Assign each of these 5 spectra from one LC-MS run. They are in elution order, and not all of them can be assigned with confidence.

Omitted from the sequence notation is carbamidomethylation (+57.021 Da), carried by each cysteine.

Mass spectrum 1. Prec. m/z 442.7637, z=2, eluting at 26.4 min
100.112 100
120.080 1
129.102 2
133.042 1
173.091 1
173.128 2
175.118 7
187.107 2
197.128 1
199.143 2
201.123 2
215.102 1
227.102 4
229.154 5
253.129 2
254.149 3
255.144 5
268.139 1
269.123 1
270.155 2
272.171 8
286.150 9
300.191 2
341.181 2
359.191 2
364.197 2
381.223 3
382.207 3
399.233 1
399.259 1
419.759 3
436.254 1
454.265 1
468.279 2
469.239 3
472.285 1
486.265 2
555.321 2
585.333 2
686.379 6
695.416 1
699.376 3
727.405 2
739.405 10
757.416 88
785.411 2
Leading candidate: no confident match
Measured neutral mass: 883.513 Da

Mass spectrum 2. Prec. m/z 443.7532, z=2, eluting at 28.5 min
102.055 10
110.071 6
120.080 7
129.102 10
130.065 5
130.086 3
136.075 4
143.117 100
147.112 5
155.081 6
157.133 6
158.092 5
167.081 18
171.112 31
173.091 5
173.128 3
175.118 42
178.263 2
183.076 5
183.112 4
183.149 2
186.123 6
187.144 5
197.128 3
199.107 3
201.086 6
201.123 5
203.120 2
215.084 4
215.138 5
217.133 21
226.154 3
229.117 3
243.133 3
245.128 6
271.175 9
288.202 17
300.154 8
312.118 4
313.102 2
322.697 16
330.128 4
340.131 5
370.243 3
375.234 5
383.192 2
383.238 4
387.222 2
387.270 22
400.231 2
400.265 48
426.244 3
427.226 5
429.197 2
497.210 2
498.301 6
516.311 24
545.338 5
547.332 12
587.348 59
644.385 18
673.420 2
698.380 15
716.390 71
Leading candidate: GLEAEVLR 0.95
Precursor error: -0.2 ppm
Matched intensity: 63%
Backbone bonds with an ion: 6 of 7
From protein: Myosin-14 (MYH14, Q7Z406)
Organism: Homo sapiens
Measured neutral mass: 885.492 Da
Explained peaks:
mz,ion
143.117,a2
716.390,y6
587.348,y5
175.118,y1
171.112,b2
516.311,y4
387.270,y3
288.202,y2
698.380,y6-H2O
102.055,imm(E)
271.175,y2-NH3
300.154,b3
201.086,internal EA
498.301,y4-H2O
183.076,internal EA-H2O
201.123,internal EV-CO
173.091,internal EA-CO
158.092,y1-NH3
215.138,internal LE-CO
312.118,internal EAE-H2O
330.128,internal EAE
229.117,internal EV
370.243,y3-NH3
243.133,internal LE
429.197,internal EAEV

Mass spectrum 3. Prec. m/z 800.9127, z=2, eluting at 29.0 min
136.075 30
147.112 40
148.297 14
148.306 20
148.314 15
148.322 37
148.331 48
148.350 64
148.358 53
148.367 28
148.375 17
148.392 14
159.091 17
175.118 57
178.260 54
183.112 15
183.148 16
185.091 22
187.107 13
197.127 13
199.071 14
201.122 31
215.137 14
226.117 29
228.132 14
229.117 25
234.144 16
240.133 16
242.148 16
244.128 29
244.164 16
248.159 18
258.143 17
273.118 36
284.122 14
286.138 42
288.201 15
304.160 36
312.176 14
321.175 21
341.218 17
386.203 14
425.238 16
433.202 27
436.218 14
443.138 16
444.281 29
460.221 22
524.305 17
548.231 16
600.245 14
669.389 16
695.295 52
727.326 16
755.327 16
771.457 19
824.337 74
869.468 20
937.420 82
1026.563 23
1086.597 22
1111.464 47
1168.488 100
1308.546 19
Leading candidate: not identified
Measured neutral mass: 1599.811 Da

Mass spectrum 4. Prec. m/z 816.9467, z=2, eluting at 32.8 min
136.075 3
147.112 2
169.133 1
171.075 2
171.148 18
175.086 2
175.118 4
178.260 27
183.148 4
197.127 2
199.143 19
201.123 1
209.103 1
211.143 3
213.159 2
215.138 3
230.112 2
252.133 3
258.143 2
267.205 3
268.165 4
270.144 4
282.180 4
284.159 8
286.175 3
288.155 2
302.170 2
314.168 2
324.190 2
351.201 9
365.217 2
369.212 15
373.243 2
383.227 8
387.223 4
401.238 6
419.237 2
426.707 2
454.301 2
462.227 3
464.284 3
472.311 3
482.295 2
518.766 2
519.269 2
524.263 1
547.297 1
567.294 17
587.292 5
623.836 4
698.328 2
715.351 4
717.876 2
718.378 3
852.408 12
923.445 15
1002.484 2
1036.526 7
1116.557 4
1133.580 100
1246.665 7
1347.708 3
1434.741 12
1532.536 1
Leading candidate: none found
Measured neutral mass: 1631.879 Da

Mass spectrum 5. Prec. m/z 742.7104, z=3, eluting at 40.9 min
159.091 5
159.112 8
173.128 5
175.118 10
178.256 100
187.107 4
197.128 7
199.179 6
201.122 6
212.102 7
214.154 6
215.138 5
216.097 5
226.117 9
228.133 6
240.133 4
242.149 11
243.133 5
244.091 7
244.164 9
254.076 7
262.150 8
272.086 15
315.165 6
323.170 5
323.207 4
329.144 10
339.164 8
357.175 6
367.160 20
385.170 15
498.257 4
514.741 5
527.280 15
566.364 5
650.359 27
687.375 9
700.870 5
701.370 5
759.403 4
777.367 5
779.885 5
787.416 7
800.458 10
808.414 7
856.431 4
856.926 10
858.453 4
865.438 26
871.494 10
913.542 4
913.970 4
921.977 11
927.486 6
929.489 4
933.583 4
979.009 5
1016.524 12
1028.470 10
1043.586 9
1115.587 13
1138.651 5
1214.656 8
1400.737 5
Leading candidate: unknown
Measured neutral mass: 2225.109 Da

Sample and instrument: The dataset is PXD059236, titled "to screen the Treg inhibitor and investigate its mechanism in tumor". Derived from Homo sapiens. Recorded for this sample: strain: HEK293T expressing RUNX1-Clu-Myc; genotype: overexpression of RUNX1-Clu-Myc; treatment: MG132 then Lanatoside C; dose: MG132 5 µM; time: MG132 1 h, then Lanatoside C 6 h. Cleavage enzyme: trypsin. The spectra come from Orbitrap Fusion Lumos, and fragmentation was by HCD.